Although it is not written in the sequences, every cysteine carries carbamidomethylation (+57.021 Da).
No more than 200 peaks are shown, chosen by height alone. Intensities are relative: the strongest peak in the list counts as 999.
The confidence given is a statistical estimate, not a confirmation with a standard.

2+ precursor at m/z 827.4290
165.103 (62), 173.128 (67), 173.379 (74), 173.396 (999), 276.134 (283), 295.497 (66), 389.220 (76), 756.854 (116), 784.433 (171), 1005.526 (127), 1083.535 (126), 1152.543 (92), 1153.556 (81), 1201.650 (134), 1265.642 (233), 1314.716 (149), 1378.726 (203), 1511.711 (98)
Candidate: FQILM[Oxidation]YRPLYFF
How sure: highly likely, 90%
Modified residues: oxidation on M5
Molecular formula: C84H116N16O17S
Calculated monoisotopic mass: 1652.8425 Da
Backbone bonds with an ion: 4 of 11
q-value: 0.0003
Species: Ferrimicrobium acidiphilum
Precursor neutral mass: 1652.843 Da
Peptide ends: one end was not made by the enzyme
Order not fixed by the main ion series: F1-Q2, Y6-F12
Fragment ions: b_2 276.134; b_3 389.220; y_7 1005.526; y_8 1152.543; y_8 iso1 1153.556; y_9-64 1201.650; y_9 1265.642; y_10 1378.726

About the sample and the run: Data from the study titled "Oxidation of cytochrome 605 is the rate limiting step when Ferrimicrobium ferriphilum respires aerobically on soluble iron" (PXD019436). The biological material was derived from Ferrimicrobium acidiphilum DSM 19497. Sample conditions: run type: fraction series; strain: DSM 19497; material: cells; fraction: basic reverse phase fraction 10. The protein sample was treated with trypsin for digestion. The measurements used Orbitrap Fusion as the mass spectrometer and HCD for fragmentation.